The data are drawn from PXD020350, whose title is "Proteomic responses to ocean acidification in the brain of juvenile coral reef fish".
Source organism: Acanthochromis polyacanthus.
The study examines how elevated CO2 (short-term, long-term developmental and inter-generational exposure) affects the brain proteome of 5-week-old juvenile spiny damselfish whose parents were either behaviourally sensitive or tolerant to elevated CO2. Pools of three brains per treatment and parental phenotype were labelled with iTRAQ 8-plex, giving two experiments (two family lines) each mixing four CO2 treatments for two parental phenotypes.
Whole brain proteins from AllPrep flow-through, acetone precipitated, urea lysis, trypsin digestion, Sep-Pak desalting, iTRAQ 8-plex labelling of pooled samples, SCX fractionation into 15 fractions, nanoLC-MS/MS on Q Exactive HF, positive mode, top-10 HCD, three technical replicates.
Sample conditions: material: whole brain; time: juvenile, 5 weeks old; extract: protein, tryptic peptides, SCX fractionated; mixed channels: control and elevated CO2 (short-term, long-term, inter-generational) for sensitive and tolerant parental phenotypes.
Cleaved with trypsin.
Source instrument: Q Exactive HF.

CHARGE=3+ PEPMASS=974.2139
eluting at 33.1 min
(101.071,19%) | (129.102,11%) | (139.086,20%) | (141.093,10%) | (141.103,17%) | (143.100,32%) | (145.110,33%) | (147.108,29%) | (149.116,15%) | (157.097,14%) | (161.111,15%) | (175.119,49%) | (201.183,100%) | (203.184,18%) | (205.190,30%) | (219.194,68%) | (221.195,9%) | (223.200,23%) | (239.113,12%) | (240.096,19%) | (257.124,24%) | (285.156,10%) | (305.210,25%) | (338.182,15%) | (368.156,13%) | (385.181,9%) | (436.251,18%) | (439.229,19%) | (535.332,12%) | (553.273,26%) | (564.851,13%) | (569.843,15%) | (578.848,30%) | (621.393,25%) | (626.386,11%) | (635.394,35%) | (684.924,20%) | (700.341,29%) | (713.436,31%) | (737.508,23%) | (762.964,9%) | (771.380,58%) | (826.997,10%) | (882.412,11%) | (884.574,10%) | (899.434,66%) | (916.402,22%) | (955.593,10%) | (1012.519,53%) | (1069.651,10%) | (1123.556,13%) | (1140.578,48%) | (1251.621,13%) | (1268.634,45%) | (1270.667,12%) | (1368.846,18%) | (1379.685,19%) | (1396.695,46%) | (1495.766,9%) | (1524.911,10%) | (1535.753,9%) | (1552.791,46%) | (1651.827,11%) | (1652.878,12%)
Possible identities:
1. [+304.2054]-K[+304.2054]FANSLVGVQQQLQAFNTYR (99%)
Modified residues: an iTRAQ 8-plex tag on the N-terminus and an iTRAQ 8-plex tag on K1; Calculated mass: 2919.6180 Da; Bond coverage: 18 of 19; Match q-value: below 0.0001; Measured neutral mass: 2919.620 Da
Ions assigned:
(101.071,19%) = Q immonium | (129.102,11%) = int VG-CO | (139.086,20%) = unknown | (141.093,10%) = unknown | (141.103,17%) = unknown | (143.100,32%) = unknown | (145.110,33%) = unknown | (147.108,29%) = unknown | (149.116,15%) = unknown | (157.097,14%) = int VG | (161.111,15%) = unknown | (175.119,49%) = y1 | (201.183,100%) = unknown | (203.184,18%) = unknown | (205.190,30%) = unknown | (219.194,68%) = unknown | (221.195,9%) = unknown | (223.200,23%) = unknown | (239.113,12%) = unknown | (240.096,19%) = unknown | (257.124,24%) = int QQ | (285.156,10%) = int GVQ | (305.210,25%) = tag ion | (338.182,15%) = y2 | (368.156,13%) = unknown | (385.181,9%) = int QQQ | (436.251,18%) = unknown | (439.229,19%) = y3 | (535.332,12%) = b4^2 | (553.273,26%) = y4 | (564.851,13%) = unknown | (569.843,15%) = b5-H2O^2 | (578.848,30%) = b5^2 | (621.393,25%) = unknown | (626.386,11%) = b6-H2O^2 | (635.394,35%) = b6^2 | (684.924,20%) = b7^2 | (700.341,29%) = y5 | (713.436,31%) = b8^2 | (737.508,23%) = b1 | (762.964,9%) = b9^2 | (771.380,58%) = y6 | (826.997,10%) = b10^2 | (882.412,11%) = y7-NH3 | (884.574,10%) = b2 | (899.434,66%) = y7 | (916.402,22%) = unknown | (955.593,10%) = unknown | (1012.519,53%) = y8 | (1069.651,10%) = b4 | (1123.556,13%) = y9-NH3 | (1140.578,48%) = y9 | (1251.621,13%) = y10-NH3 | (1268.634,45%) = y10 | (1270.667,12%) = unknown | (1368.846,18%) = b7 | (1379.685,19%) = y11-NH3 | (1396.695,46%) = y11 | (1495.766,9%) = y12 | (1524.911,10%) = b9 | (1535.753,9%) = y13-NH3 | (1552.791,46%) = y13 | (1651.827,11%) = y14 | (1652.878,12%) = unknown